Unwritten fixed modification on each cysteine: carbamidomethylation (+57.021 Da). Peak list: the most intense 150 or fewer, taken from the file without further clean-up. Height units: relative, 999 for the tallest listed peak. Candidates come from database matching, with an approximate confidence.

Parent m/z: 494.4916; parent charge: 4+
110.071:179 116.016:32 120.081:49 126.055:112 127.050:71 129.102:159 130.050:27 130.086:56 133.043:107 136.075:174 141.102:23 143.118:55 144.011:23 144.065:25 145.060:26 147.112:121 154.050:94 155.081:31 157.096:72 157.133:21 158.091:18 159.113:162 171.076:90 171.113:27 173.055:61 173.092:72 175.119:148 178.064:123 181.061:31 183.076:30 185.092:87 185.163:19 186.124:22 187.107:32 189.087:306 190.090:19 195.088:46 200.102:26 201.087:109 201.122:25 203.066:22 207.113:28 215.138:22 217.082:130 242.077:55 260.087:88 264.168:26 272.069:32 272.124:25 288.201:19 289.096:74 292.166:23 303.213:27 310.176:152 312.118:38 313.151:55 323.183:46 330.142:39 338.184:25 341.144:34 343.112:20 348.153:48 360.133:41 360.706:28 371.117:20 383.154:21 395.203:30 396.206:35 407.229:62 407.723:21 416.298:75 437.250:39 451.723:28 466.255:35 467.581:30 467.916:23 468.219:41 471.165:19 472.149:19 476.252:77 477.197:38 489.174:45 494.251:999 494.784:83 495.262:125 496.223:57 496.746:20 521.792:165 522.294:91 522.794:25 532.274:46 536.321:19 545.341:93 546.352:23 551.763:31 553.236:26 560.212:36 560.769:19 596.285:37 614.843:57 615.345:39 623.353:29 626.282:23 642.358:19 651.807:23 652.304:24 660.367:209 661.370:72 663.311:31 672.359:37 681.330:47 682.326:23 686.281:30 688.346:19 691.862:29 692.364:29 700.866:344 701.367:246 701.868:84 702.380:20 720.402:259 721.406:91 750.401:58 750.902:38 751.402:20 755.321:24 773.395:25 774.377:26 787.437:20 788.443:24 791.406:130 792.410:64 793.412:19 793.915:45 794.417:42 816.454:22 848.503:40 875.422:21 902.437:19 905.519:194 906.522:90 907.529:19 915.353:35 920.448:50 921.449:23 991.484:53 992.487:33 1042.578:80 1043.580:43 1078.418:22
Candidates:
1) SEGDSVGDSVHGKPSVVYR (0.99)
Formula: C83H131N25O31
Theoretical neutral mass: 1973.9443 Da
Precursor mass error: -3.5 ppm
Explained intensity: 37%
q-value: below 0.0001
From protein: Protein RER1 (Rer1, Q9CQU3)
Position in protein: 2-20
Species: Mus musculus
Neutral mass: 1973.937 Da
Residues the ladder does not order: S1-E2, G3-D4, S9-V10
Fragment annotation:
700.866: y13++
189.087: a2
720.402: y6
701.367: y13++ 13C
905.519: y8
110.071: immonium H
136.075: immonium Y
521.792: y9++
175.119: y1
217.082: b2
721.406: y6 13C
522.294: y9++ 13C
906.522: y8 13C
260.087: internal-GDS
701.868: y13++ 13C2
1042.578: y9
750.401: y14++
614.843: y11++
242.077: internal-GDS-H2O
323.183: internal-HGK
793.915: y15++
1043.580: y9 13C
794.417: y15++ 13C
848.503: y7
615.345: y11++ 13C
437.250: y3
750.902: y14++ 13C
672.359: y12++
467.581: y13+++
692.364: y13-H2O++ 13C
691.862: y13-H2O++
623.353: y5
360.706: y6++
522.794: y9++ 13C2
272.124: internal-VGD
338.184: y2
467.916: y13+++ 13C
751.402: y14++ 13C2
371.117: b4-H2O
907.529: y8 13C2
190.090: a2 13C
536.321: y4
158.091: y1-NH3
Likely also present: CQAEAEMDEIRK, charge 3, m/z 493.89; its peaks: y1 147.112, b2 289.096, y2 303.213, b3 360.133, y3 416.298, b4 489.174, y4 545.341, b5 560.212, y5 660.367, y6 791.406, y7 920.448, y8 991.484

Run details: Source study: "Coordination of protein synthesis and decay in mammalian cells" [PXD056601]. The sample comes from Mus musculus. Proteolytic enzyme: trypsin. Acquired on Orbitrap Exploris 480 with HCD.